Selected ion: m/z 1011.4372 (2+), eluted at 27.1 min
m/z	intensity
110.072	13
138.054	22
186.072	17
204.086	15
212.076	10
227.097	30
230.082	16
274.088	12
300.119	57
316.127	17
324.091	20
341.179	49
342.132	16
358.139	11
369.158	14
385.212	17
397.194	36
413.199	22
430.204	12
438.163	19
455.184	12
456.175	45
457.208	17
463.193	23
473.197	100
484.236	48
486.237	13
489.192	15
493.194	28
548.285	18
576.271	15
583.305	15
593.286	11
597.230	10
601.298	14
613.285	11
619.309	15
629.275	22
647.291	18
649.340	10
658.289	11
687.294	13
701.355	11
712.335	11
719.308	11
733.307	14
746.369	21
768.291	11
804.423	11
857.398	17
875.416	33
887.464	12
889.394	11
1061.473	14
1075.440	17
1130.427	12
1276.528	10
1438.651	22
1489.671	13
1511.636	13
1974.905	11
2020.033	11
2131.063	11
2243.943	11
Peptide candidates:
1) YPSDIAVEWESSGQPENN [90%]
Chemical formula: C87H124N22O34; Precursor mass error: -2.6 ppm; Organism: Homo sapiens
Annotation: {"internal PSD": 300.12, "y3-H2O": 358.14, "y4-H2O": 455.18, "y4-NH3": 456.18, "y4": 473.20, "internal PSDIA": 484.24, "internal AVEW": 486.24, "b5": 576.27, "internal PSDIAV": 583.31, "a6": 619.31, "b6": 647.29, "y6": 658.29, "b7": 746.37, "b8-H2O": 857.40, "b8": 875.42, "b9": 1061.47, "y10-NH3": 1130.43, "y11": 1276.53}

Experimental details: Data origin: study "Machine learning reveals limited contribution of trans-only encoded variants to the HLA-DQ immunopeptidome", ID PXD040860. Sample species: Homo sapiens. Experimental condition: run type: fraction series; strain: IHW09052; material: HLA-homozygous B lymphoblastoid cells; medium: RPMI with 15% fetal bovine serum and sodium pyruvate; extract: HLA-DQ-bound peptides (SPVL3 antibody affinity eluate); fraction: RP-HPLC fraction 22. Protease digestion: not performed. The spectra were recorded on TripleTOF 5600.